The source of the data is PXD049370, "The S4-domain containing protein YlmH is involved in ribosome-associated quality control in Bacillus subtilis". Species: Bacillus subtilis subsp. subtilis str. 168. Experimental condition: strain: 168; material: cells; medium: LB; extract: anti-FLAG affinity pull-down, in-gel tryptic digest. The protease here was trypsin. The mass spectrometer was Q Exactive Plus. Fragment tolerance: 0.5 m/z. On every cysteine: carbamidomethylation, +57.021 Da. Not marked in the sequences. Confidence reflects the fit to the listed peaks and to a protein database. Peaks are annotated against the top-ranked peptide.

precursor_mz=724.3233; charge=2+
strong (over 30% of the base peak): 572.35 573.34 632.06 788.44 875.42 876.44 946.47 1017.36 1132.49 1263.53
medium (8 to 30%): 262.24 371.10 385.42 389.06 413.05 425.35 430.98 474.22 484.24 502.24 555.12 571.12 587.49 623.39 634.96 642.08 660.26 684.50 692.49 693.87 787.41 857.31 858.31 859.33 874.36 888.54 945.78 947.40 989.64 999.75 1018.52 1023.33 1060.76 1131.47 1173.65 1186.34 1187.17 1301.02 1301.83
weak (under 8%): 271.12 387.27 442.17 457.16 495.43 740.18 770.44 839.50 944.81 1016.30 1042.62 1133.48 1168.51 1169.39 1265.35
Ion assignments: y2 (262.24); y3 (425.35); b5-H2O (484.24); b5 (502.24); y4 (572.35); y11 2+ (632.06); b7 (660.26); y6-H2O (770.44); y6 (788.44); y7 (875.42); y8 (946.47); y8 iso1 (947.40); y9 (1017.36); y9 iso1 (1018.52); y10 (1132.49); y10 iso1 (1133.48); b11-H2O (1168.51); y11 (1263.53)
Peptide call: LAMDAASSEFYN(+0.98)K 0.99
Modifications: deamidation on N12 | Mass error: -1.1 ppm | Share of listed intensity explained: 49% | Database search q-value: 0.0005 | Protein: Enolase (eno, P37869) | Location: 239-251 | Measured neutral mass: 1446.632 Da